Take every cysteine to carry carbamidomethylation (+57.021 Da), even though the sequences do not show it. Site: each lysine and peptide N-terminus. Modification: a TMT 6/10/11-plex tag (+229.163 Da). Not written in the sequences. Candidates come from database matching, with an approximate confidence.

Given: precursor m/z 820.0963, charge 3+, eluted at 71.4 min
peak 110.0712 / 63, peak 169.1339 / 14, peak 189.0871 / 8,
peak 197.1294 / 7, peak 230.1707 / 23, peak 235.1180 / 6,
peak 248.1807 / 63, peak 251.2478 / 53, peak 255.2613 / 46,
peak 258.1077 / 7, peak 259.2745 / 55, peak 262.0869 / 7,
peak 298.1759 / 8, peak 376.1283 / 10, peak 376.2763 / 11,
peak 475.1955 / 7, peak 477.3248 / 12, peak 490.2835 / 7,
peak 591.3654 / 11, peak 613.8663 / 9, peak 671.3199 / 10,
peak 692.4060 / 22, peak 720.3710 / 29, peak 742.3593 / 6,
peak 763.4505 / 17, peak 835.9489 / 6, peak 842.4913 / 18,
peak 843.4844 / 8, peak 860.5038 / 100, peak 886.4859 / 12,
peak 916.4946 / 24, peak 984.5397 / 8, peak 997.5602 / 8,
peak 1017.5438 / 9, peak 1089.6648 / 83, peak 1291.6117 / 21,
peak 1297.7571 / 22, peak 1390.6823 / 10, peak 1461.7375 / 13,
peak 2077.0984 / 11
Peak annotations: 376.2763 y1 +K; 477.3248 y2 +T; 591.3654 y3 +N; 692.4060 y4 +T; 763.4505 y5 +A; 860.5038 y6 +P; 997.5602 y7 +H; 720.3710 b5; 916.4946 b7 +PV; 1017.5438 b8 +T; 1291.6117 b10 +CN; 1390.6823 b11 +V; 842.4913 y6-H2O; 843.4844 y6-NH3; 490.2835 y7-H2O 2+; 169.1339 int(PV-CO); 197.1294 int(PV); 235.1180 int(HP); 262.0869 int(TC); 298.1759 int(PVT); 376.1283 int(TCN); 475.1955 int(VTCN); 671.3199 int(PVTCNV); 110.0712 imm. H; 230.1707 intact tag
Match: TSSSQPVTCNVAHPATNTK (very strong, 99%)
Modified residues: only the fixed ones
Molecular formula: C97[13C]8H174N28[15N]2O35S
Mass error: -0.7 ppm
Explained intensity: 53%
Cleavages seen: 12 of 18
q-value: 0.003
Measured neutral mass: 2457.267 Da

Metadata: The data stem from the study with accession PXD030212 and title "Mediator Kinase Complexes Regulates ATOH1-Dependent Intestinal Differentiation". The sample was prepared from Mus musculus. Sample conditions: material: small intestinal organoids. The protease used was trypsin. The instrument in this experiment was Orbitrap Exploris 480.